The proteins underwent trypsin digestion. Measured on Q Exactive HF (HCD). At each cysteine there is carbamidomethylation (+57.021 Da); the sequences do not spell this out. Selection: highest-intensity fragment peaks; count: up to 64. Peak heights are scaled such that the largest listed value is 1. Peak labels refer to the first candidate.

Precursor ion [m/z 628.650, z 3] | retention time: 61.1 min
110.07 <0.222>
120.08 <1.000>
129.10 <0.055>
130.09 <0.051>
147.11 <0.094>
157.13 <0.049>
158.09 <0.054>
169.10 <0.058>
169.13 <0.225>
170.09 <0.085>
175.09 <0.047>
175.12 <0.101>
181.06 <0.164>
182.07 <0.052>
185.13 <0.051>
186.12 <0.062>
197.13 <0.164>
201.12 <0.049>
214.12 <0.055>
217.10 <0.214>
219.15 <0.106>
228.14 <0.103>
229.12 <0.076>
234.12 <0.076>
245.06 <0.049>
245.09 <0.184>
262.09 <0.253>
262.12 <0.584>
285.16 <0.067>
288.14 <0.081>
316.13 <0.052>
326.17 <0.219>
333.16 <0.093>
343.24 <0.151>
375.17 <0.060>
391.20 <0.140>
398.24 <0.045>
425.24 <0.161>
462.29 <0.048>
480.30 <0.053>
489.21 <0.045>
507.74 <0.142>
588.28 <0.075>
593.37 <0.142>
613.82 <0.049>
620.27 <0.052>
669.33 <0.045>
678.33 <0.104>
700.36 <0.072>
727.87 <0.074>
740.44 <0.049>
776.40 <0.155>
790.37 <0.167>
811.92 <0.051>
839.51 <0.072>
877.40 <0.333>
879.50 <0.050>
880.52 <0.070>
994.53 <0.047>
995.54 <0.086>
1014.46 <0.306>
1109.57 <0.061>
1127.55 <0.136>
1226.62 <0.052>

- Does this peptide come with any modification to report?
  No, none.

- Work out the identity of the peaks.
  110.07	H immonium
120.08	F immonium
158.09	y1-NH3
169.10	int AP
169.13	int PV-CO
175.12	y1
197.13	int PV
201.12	int VE-CO
228.14	int LN
229.12	int VE
234.12	a2
245.09	b2-NH3
262.12	b2
285.16	int GLN
316.13	b3-NH3
326.17	int PVE
333.16	b3
391.20	y3
425.24	int PVEV
507.74	y9(2+)
613.82	y11(2+)
620.27	y5
669.33	y12-H2O(2+)
678.33	y12(2+)
727.87	y13(2+)
776.40	y14(2+)
790.37	y7
811.92	y15(2+)
877.40	y8
1014.46	y9
1127.55	y10
1226.62	y11

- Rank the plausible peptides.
  FNAPVEVLHSGLNDSER [90%]

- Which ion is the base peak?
  m/z 120.08 = F immonium; the immonium ion of phenylalanine.

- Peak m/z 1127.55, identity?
  At m/z 1127.55: y10, corresponding to the last 10 residues (LHSGLNDSER), charge 1+.